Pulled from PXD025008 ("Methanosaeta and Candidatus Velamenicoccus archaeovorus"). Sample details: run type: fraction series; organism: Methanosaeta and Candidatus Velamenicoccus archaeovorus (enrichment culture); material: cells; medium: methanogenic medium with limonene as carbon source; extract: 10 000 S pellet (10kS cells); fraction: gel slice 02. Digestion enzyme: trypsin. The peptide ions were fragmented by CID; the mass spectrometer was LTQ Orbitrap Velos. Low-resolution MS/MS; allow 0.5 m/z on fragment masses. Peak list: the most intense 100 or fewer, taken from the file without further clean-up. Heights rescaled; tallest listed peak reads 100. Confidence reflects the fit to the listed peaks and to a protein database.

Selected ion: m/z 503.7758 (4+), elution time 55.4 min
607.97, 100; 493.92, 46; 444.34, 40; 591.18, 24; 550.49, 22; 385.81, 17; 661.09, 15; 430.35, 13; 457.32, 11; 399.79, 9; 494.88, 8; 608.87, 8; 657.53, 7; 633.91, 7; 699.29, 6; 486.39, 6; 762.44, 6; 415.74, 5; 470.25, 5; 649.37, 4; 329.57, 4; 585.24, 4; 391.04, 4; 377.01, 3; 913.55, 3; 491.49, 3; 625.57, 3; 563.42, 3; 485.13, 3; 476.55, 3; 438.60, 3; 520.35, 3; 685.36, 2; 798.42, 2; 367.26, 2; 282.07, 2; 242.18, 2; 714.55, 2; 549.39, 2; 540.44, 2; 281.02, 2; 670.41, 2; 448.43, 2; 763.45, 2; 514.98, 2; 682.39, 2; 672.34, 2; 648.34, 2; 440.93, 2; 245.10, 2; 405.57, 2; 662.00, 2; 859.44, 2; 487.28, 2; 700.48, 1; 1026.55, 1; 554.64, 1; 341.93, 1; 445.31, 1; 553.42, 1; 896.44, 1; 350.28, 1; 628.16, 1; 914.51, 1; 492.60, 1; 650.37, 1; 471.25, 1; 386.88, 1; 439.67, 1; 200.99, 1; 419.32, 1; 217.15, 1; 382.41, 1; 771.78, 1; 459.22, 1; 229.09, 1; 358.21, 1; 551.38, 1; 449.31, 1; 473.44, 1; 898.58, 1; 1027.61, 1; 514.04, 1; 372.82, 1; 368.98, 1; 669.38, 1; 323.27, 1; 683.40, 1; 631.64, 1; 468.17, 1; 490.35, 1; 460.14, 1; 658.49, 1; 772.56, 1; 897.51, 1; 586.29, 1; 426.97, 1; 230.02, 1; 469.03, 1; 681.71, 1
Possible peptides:
#1 IKLN[Deamidated]DNVDIVGMRPEIGK (95%)
Mods: deamidation on N4; Calculated mass: 2011.0772 Da; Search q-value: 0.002; Precursor neutral mass: 2011.074 Da
Assigned peaks:
mz,ion
415.74,y(7)++
444.34,y(8)++
493.92,y(9)++
550.49,y(10)++
607.97,y(11)++
714.55,y(13)++
591.18,y(16)+++
242.18,b(2)
470.25,b(4)
585.24,b(5)
798.42,b(7)
457.32,b(8)++
563.42,b(10)++
399.79,b(7)++ or y(11)-H2O+++
471.25,b(4) 13C
586.29,b(5) 13C